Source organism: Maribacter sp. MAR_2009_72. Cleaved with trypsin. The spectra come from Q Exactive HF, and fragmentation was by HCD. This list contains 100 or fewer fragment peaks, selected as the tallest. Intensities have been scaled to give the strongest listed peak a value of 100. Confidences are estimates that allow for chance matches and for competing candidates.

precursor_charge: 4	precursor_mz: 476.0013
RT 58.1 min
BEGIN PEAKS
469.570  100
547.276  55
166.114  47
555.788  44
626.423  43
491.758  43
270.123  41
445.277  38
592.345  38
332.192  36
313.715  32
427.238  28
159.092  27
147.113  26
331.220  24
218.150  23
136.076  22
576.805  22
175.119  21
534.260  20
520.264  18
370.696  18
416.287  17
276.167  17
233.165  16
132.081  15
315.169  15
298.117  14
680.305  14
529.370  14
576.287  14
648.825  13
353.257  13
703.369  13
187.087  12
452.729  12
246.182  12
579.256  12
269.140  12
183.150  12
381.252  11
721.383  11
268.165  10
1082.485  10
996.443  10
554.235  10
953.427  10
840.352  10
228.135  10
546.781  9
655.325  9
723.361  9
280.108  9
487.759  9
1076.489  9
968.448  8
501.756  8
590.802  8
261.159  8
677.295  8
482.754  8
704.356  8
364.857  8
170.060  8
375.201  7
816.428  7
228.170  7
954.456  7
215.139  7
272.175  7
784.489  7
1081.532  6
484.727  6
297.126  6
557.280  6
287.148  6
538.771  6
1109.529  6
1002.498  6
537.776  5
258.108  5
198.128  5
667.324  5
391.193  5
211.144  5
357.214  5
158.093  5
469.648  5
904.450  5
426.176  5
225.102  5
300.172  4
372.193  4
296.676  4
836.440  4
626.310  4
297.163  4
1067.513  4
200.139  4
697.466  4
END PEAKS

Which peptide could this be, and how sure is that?
VKEFERDYLEFLNAK
Est. probability: 0.99

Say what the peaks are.
445.277,y4
592.345,y5
332.192,y3
147.113,y1
218.150,y2
136.076,imm Y
534.260,b8++
315.169,y3-NH3
703.369,y6-H2O
452.729,b7++
721.383,y6
655.325,b10++
590.802,b9++
704.356,y6-NH3
375.201,int. FLN
228.170,b2
211.144,b2-NH3
357.214,b3
904.450,b7
296.676,y5++
1067.513,b8
200.139,y2-H2O

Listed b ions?
b2, b3, b7, b8, b9 and b10.

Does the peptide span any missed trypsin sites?
Missed cleavage count: 2; located after K2 and R6.

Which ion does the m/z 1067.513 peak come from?
The annotation at m/z 1067.513 is b8, which stands for the first 8 residues (VKEFERDY), charge 1+.

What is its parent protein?
ATP synthase subunit alpha (atpA, A0ABY0UWU8, Maribacter dokdonensis), residues 478 to 492.